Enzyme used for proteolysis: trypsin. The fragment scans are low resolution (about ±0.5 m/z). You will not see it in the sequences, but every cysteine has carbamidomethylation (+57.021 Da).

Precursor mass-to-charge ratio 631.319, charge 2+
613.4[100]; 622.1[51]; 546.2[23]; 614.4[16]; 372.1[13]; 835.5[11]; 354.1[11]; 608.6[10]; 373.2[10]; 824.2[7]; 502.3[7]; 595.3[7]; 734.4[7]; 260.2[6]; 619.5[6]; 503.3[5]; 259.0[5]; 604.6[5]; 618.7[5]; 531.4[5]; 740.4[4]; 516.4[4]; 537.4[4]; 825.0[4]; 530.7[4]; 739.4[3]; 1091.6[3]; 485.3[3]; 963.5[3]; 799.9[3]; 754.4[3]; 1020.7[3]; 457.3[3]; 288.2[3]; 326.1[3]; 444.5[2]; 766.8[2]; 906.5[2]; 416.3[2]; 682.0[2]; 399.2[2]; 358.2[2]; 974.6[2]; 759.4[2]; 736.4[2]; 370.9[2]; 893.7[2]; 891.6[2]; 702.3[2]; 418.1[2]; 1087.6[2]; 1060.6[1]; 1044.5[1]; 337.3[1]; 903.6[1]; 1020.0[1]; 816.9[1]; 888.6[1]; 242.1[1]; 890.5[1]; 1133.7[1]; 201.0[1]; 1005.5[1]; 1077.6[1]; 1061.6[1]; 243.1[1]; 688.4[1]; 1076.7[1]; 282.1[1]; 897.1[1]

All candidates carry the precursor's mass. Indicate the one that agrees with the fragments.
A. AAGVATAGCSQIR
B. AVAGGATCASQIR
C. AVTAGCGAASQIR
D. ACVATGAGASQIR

Answer: B, AVAGGATCASQIR.

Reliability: confident
Peak assignments: prec-H2O²⁺ 622.1, y11²⁺ 546.2, y7 835.5, y6 734.4, y11 1091.6, y4-H2O 485.3, y9 963.5, y10 1020.7, y2 288.2, y8 906.5, y3 416.3, b11 974.6